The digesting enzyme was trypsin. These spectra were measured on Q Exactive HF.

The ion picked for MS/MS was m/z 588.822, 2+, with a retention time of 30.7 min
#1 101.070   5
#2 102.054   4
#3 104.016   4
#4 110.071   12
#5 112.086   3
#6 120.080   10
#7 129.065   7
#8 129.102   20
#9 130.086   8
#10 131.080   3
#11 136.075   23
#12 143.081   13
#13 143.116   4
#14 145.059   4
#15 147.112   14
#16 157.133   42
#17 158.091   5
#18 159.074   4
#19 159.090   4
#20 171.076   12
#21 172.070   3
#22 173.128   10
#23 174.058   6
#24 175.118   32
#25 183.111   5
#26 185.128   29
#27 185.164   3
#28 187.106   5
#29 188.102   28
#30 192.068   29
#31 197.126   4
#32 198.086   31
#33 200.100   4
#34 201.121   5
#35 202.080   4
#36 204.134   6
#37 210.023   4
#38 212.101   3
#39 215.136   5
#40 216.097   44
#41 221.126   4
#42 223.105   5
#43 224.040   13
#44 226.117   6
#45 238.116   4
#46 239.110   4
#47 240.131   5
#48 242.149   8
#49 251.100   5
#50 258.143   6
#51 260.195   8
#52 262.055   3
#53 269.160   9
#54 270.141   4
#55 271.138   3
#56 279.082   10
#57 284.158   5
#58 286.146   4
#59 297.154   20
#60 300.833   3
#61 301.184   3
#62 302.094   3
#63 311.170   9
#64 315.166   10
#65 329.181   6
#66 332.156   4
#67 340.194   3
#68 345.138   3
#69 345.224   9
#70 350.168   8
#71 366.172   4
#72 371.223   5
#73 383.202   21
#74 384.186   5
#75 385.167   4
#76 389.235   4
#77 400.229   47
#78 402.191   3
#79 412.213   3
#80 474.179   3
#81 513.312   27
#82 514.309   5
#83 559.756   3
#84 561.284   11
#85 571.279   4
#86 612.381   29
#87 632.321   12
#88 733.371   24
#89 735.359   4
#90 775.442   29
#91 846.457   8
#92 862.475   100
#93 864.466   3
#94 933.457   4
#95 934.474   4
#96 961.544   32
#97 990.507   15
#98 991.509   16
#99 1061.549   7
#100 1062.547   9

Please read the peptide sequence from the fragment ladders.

For the precursor at m/z 588.822 in charge state 2+, the neutral mass is 1175.629 Da.

Stepping through the y ions from the C-terminus, beginning from water plus a proton (19.018):
y1 175.118: +156.100 = R
y3 400.229: +225.111 = a mass that would fit P + Q
y4 513.312: +113.083 = L/I
y5 612.381: +99.069 = V
y6 775.442: +163.061 = Y
y7 862.475: +87.033 = S
y8 961.544: +99.069 = V
Gap between the last y ion and the whole peptide (MH+): 215.09 = a mass that would fit N + T, or Q + S

b series, read from the N-terminus, starting from a proton (1.007):
b2 216.097: +215.090 = a mass that would fit N + T, or Q + S
b3 315.166: +99.069 = V

Reading, N- to C-terminus: (215.090 Da)VSYVL(225.111 Da)R (unresolved stretches are given as masses). L stands for leucine or isoleucine, which have the same mass.

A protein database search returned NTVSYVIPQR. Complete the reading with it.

Gap 215.090 -> NT (215.091)
Gap 225.111 -> PQ (225.111)
The whole peptide comes to 1175.630 Da, against 1175.629 measured.

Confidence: confident, 99%
Peaks accounted for:
* 175.12 = y1
* 400.23 = y3
* 513.31 = y4
* 612.38 = y5
* 775.44 = y6
* 862.48 = y7
* 961.54 = y8
* 216.10 = b2
* 315.17 = b3
* 158.09 = y1-NH3
* 383.20 = y3-NH3
* 198.09 = b2-H2O
* 297.15 = b3-H2O
* 384.19 = b4-H2O
* 385.17 = b4-NH3
* 188.10 = a2
* 173.13 = internal TV-CO
* 183.11 = internal TV-H2O
* 187.11 = internal VS
* 201.12 = internal TV
* 223.11 = internal SY-CO
* 226.12 = internal PQ
* 251.10 = internal SY
* 350.17 = internal VSY
* 101.07 = imm(Q)
* 112.09 = imm(R-NH3)
* 136.08 = imm(Y)
Another precursor seems to contribute: LAGSLTAGDELK, 2+, precursor 587.82. Ions: y1 147.11, b2 185.13, b3 242.15, y2 260.20, b4 329.18, y3 389.24, y5 561.28, y6 632.32, y7 733.37, y8 846.46, y10 990.51, y11 1061.55